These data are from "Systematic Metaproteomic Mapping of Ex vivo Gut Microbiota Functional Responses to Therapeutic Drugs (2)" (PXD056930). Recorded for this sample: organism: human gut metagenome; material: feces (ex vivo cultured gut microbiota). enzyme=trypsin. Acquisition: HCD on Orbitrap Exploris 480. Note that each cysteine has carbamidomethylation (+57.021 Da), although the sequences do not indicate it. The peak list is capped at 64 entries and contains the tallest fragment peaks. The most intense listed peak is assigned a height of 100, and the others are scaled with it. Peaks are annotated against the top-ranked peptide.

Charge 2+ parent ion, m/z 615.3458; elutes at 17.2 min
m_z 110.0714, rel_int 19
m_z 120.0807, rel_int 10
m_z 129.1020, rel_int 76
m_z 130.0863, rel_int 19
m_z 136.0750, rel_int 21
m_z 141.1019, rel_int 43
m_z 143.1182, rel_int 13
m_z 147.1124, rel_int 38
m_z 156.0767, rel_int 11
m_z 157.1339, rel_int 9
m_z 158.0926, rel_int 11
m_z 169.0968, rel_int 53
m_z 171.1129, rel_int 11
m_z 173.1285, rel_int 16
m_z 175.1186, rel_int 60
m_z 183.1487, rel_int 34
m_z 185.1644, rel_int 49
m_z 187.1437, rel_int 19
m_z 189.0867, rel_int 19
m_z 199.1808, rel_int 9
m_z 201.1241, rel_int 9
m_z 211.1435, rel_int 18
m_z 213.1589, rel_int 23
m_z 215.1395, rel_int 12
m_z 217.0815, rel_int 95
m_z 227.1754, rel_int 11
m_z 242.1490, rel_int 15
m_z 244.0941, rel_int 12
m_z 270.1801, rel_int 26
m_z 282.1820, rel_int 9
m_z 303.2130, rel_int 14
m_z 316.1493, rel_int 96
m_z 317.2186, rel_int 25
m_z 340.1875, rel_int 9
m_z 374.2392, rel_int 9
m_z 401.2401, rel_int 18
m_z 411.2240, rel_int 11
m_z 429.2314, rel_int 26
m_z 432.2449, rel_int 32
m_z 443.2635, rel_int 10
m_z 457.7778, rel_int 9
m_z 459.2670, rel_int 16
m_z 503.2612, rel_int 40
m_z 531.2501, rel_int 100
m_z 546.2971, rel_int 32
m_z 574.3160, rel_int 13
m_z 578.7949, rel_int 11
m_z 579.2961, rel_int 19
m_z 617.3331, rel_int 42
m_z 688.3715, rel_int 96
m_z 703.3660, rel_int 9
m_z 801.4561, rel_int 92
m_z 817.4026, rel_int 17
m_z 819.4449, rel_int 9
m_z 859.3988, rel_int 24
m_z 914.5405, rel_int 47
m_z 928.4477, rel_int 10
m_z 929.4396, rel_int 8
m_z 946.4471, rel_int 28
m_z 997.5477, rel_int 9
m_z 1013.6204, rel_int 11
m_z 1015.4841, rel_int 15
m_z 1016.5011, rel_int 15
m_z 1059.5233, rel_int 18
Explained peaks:
b3 316.1493
y7 688.3715
b2 217.0815
y8 801.4561
y1 175.1186
y9 914.5405
y6 617.3331
y5 546.2971
b4 429.2314
a2 189.0867
a4 401.2401
y2 303.2130
GGE internal 244.0941
b4-H2O 411.2240
y1-NH3 158.0926
y9^2 457.7778
Potential peptides:
#1 SEVILAAGGEKR (confidence 0.99)
Mods: none | Calculated monoisotopic mass: 1228.6776 Da | Share of listed intensity explained: 40% | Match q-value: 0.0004 | Order not shown by the fragments: S1-E2, G8-E10